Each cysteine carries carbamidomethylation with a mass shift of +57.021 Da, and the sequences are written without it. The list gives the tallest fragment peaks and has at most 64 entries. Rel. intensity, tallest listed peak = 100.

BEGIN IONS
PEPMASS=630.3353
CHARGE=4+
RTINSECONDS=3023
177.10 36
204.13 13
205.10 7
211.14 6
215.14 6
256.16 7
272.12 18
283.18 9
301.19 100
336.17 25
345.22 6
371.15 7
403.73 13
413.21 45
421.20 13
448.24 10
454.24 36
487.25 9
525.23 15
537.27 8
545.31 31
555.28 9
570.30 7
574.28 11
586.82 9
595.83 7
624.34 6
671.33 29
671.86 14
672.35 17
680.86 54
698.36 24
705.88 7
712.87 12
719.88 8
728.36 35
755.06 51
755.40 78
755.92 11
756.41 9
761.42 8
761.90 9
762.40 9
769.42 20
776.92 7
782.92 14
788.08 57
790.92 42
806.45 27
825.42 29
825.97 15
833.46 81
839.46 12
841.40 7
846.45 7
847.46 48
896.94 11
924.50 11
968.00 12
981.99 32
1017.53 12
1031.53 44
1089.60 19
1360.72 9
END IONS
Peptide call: no peptide assigned
Measured neutral mass: 2517.312 Da

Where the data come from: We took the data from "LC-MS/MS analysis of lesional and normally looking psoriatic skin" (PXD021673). This one is from Homo sapiens. The sample: material: healthy skin; clinical group: healthy volunteer. Protease used: trypsin. The peptide ions were fragmented by HCD; the mass spectrometer was Q Exactive.